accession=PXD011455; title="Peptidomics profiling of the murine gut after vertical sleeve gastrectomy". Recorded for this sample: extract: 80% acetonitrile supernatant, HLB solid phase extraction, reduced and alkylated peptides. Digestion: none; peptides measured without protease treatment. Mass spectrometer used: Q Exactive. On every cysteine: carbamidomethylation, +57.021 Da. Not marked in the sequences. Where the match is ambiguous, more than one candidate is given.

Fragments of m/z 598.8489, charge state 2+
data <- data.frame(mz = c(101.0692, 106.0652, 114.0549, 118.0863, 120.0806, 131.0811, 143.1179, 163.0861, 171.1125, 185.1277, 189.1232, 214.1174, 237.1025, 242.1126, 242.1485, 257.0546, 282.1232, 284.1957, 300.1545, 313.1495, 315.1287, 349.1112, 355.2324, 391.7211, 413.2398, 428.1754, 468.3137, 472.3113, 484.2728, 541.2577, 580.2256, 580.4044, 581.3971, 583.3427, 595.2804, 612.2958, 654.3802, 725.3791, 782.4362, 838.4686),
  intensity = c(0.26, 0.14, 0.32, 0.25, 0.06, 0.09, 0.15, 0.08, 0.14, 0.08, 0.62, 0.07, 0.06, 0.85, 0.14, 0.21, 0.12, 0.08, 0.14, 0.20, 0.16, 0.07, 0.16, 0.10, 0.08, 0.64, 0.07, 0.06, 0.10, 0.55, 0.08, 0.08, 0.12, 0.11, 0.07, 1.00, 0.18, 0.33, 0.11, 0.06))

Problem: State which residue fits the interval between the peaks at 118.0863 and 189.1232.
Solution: The separation is 71.0369, consistent with alanine (A) at residue mass 71.0371.

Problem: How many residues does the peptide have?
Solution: Length: 12 residues.

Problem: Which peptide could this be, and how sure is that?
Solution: (ac)-AQADIALIGLAV (confidence 99%)

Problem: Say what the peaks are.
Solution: immonium Q (101.0692), b1 (114.0549), y1 (118.0863), y2-H2O (171.1125), int(IA) (185.1277), y2 (189.1232), a2 (214.1174), b2 (242.1126), int(GLA) (242.1485), y3-H2O (284.1957), int(ADI) (300.1545), b3 (313.1495), int(QAD) (315.1287), int(ALIG) (355.2324), int(DIAL) (413.2398), b4 (428.1754), y5 (472.3113), b5 (541.2577), b6 (612.2958), b7 (725.3791), b8 (838.4686)

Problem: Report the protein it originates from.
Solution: 6-phosphogluconate dehydrogenase, decarboxylating (Pgd, Q9DCD0), residues 2 to 13.